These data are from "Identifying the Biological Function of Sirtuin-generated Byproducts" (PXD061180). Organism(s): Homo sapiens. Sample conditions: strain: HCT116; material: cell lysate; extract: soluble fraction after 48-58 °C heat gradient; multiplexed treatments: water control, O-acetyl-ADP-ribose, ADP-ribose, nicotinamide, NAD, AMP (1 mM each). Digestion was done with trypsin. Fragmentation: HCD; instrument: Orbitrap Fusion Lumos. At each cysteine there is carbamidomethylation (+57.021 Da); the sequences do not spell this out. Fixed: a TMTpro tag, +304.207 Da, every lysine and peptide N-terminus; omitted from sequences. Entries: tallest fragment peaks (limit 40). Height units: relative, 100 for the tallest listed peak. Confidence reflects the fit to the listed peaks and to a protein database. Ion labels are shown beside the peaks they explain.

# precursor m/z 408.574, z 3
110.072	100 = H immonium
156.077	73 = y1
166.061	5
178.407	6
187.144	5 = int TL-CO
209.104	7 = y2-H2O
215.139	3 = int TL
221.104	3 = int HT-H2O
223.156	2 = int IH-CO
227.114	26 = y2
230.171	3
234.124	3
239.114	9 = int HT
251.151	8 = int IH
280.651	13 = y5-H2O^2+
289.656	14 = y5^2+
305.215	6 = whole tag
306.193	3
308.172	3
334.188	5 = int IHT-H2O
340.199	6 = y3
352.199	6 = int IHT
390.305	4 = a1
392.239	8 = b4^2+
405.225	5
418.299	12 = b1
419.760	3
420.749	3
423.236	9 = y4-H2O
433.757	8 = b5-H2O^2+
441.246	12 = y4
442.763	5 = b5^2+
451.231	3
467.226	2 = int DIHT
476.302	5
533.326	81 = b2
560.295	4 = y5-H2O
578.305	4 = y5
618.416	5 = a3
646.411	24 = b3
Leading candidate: LDIHTLAH [99%]
Modified residues: only the fixed ones
Chemical formula: C49[13C]7H91N13[15N]2O15
Explained intensity: 92%
Protein match: GTPase-activating protein and VPS9 domain-containing protein 1 (GAPVD1, Q14C86)
Protein positions: 4-11
Species: Homo sapiens
Termini: one end was not made by the enzyme